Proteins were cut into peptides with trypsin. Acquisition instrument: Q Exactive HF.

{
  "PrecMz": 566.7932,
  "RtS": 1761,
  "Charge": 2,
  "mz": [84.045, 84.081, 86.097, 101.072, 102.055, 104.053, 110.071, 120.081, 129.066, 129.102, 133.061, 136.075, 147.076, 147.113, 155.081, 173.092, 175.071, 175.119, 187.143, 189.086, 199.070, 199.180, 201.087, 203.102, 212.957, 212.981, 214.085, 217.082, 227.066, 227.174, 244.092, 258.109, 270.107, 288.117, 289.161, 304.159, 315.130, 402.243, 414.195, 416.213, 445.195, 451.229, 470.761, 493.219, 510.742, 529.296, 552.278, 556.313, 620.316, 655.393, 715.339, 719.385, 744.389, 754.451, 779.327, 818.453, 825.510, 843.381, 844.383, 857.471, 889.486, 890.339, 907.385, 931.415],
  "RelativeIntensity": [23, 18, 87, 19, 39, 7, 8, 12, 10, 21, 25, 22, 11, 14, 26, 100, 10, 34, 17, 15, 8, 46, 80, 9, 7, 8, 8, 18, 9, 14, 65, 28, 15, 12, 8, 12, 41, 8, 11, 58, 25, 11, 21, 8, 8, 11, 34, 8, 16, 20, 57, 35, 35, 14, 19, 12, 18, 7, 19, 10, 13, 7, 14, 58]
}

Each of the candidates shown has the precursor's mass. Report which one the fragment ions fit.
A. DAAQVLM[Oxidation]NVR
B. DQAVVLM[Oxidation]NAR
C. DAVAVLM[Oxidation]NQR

B

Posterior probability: 99%
Interpreted peaks: 84.05 -> immonium Q-NH3, 86.10 -> immonium L/I, 101.07 -> immonium Q, 104.05 -> immonium M, 175.12 -> y_1, 227.07 -> b_2-NH3, 244.09 -> b_2, 315.13 -> b_3, 414.20 -> b_4, 620.32 -> y_5, 719.39 -> y_6, 754.45 -> y_7-CH4SO, 818.45 -> y_7, 889.49 -> y_8
Probably mixed in: SSTLSQLPGDK [z=2] - 147.11 -> y_1, 175.07 -> b_2, 416.21 -> y_4, 529.30 -> y_5, 744.39 -> y_7, 857.47 -> y_8